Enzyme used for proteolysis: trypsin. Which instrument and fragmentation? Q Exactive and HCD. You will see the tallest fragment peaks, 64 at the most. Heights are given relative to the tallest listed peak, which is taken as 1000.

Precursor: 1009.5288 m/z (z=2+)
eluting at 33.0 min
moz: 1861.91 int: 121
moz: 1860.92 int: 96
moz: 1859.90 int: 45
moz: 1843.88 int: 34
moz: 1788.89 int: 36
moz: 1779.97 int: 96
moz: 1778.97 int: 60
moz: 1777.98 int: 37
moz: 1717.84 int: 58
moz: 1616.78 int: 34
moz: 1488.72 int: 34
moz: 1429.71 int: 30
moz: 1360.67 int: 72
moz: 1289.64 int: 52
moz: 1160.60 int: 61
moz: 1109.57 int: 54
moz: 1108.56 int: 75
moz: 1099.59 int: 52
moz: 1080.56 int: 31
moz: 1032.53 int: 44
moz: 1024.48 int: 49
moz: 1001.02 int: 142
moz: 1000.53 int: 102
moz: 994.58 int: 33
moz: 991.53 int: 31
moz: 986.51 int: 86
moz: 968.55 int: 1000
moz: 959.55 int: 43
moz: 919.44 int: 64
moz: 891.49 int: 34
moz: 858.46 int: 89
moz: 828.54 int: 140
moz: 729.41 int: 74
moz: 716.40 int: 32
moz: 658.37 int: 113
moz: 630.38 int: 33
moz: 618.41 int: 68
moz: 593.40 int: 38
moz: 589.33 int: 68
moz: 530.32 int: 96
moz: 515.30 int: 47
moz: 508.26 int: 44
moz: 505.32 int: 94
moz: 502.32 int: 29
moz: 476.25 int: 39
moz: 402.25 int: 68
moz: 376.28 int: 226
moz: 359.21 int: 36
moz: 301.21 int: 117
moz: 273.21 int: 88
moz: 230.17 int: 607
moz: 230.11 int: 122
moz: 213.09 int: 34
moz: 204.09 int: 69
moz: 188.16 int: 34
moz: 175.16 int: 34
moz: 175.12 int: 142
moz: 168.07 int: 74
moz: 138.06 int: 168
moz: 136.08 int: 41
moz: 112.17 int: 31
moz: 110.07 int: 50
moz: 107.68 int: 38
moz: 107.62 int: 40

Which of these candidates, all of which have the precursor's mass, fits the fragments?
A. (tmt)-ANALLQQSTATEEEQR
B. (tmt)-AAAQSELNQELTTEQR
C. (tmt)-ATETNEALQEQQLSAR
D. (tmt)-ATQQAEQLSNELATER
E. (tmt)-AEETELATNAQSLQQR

D

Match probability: 99%
Fragment annotation: y1+ at 175.12, whole tag at 230.17, a1+ at 273.21, b1+ at 301.21, b2+ at 402.25, y4+ at 476.25, a3+ at 502.32, y9-NH3++ at 508.26, b3+ at 530.32, y5+ at 589.33, a4+ at 630.38, b4+ at 658.37, b5+ at 729.41, b6+ at 858.46, y8+ at 919.44, b7+ at 986.51, prec-H2O++ at 1000.53, prec-NH3++ at 1001.02, y9+ at 1032.53, b8+ at 1099.59, y10+ at 1160.60, y11+ at 1289.64, y12+ at 1360.67, b11+ at 1429.71, y13+ at 1488.72, y14+ at 1616.78, y15+ at 1717.84